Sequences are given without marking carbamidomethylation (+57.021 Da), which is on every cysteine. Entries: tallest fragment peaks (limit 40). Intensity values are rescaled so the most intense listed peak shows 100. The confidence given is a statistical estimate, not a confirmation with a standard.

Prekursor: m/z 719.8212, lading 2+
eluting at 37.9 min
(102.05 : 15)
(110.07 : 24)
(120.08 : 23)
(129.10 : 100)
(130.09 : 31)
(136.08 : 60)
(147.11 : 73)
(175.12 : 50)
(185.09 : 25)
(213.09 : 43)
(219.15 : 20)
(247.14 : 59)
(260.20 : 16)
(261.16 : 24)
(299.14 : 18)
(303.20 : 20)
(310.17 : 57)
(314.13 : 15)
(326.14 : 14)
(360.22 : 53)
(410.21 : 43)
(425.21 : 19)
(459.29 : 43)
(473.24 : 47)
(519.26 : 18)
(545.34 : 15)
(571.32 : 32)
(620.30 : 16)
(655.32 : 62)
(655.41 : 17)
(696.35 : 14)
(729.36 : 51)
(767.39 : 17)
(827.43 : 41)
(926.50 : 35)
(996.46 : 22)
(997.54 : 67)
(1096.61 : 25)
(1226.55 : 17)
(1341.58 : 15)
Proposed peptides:
1. PDTENDASYGELK (near certain)
Modified residues: none | Theoretical neutral mass: 1437.6260 Da | Backbone bonds with an ion: 8 of 12 | Protein match: Desmoplakin b (LOC115591463, A0A671W225) | Location: 3120-3132 | Protein's organism: Sparus aurata | Precursor neutral mass: 1437.628 Da | Peptide ends: one end was not made by the enzyme | Order taken from the database: N5-D6, S8-E11
Fragment ions: {"102.05": "imm. E", "129.10": "y1-H2O", "130.09": "y1-NH3", "136.08": "imm. Y", "147.11": "y1", "185.09": "a2", "213.09": "b2", "260.20": "y2", "314.13": "b3", "696.35": "y6", "767.39": "y7", "996.46": "y9", "1226.55": "y11", "1341.58": "y12"}

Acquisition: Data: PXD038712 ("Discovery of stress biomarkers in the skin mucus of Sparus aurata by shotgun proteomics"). Material from Sparus aurata was analysed. enzyme=trypsin. Acquired on Q Exactive.